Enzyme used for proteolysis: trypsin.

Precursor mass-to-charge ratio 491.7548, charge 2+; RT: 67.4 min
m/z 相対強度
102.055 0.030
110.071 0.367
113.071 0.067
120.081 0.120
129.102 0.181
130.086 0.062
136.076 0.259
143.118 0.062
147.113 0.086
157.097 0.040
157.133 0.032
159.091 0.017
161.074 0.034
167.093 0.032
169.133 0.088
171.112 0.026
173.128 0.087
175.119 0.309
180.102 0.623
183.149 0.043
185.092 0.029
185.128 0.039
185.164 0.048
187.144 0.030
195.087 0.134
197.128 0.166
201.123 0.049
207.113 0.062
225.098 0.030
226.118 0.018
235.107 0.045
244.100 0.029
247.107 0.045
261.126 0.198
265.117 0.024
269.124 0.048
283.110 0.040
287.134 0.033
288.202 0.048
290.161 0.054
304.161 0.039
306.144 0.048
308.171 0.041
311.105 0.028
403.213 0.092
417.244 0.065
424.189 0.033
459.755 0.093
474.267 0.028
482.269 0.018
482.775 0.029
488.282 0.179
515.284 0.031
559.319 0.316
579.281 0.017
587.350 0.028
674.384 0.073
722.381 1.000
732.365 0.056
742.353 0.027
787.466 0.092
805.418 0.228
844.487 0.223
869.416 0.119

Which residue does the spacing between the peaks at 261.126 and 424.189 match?
The interval measures 163.063 and matches tyrosine (Y), residue mass 163.063.

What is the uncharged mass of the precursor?
First m/z − 1.00728, then × 2: 981.495 Da.

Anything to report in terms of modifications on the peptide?
Yes. Reportable: oxidation on M2.

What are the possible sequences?
IM[Oxidation]YAALER
Probability: 0.99
Competing matches: n/a

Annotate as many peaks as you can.
y1+ +R 175.119
y2+ +E 304.161
y3+ +L 417.244
y4+ +A 488.282
y5+ +A 559.319
y6+ +Y 722.381
y7+ +M[Oxidation] 869.416
b2+ +IM[Oxidation] 261.126
b3+ +Y 424.189
y2-NH3+ 287.134
y7-CH4SO+ 805.418
b2-CH4SO+ 197.128
precursor-CH4SO++ 459.755
internal-YAA 306.144
immonium E 102.055
immonium Y 136.076